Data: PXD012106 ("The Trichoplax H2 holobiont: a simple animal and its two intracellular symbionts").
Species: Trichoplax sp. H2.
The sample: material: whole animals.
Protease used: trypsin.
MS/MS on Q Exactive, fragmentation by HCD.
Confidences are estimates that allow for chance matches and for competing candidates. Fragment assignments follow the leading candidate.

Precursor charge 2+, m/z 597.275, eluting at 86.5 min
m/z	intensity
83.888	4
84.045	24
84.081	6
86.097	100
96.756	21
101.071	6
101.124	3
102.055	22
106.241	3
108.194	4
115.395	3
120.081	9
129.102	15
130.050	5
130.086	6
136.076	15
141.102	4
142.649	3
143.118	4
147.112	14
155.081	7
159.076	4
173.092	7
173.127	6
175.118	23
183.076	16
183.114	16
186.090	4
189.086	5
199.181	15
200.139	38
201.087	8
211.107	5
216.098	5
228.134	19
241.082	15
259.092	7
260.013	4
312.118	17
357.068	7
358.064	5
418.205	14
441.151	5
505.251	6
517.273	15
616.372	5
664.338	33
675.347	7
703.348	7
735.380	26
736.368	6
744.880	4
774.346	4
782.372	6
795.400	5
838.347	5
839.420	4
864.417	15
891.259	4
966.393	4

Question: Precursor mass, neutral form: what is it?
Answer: 1192.535 Da, the result of (m/z minus 1.00728) times 2.

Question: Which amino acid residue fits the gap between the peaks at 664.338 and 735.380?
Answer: Subtraction gives 71.042, which matches the residue mass of alanine (A) (71.037).

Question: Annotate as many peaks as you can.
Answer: 175.118 y1, 418.205 y3, 517.273 y4, 664.338 y5, 735.380 y6, 864.417 y7, 201.087 b2, 183.076 b2-H2O, 312.118 b3-H2O, 102.055 a1, 173.092 a2, 84.045 imm(E-H2O), 120.081 imm(F)

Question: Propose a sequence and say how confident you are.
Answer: {"EAEEAFVNER": 0.99}

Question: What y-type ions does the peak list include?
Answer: y1, y3, y4, y5, y6 and y7.